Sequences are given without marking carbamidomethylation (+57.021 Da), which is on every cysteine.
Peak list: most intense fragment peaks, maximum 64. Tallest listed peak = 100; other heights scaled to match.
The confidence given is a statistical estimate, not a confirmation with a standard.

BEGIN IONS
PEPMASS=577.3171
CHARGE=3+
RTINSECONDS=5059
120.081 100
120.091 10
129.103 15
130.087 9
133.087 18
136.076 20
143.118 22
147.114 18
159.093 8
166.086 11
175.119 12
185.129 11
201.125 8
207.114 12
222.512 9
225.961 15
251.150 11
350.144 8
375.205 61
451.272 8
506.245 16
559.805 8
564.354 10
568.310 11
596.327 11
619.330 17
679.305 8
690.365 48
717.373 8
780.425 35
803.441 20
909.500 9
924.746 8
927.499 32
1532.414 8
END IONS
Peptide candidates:
1. LHSLITDFLALMPMK: 99%
PTMs: none
Formula: C80H132N18O20S2
Calculated mass: 1728.9307 Da
Intensity explained: 68%
Bond coverage: 10 of 14
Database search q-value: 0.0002
Observed mass: 1728.929 Da
Fragment ions:
m/z 120.081: imm(F)
m/z 129.103: y1-H2O+
m/z 130.087: y1-NH3+
m/z 147.114: y1+
m/z 185.129: int LA
m/z 201.125: int SL
m/z 251.150: b2+
m/z 375.205: y3+
m/z 451.272: b4+
m/z 506.245: y4+
m/z 564.354: b5+
m/z 619.330: y5+
m/z 690.365: y6+
m/z 780.425: b7+
m/z 803.441: y7+
m/z 909.500: b8-H2O+
m/z 927.499: b8+

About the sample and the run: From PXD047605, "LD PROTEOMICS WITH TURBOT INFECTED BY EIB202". organism=Scophthalmus maximus. Liver homogenised in sucrose buffer, lipid droplets purified by ultracentrifugation and washing, proteins extracted; 4D label-free LC-MS/MS on Q Exactive HF. Sample details: material: liver lipid droplets; time: 48 hours post-injection; treatment: PBS injection (control). Protein digestion was performed with trypsin. Instrument: Q Exactive HF; fragmentation: HCD.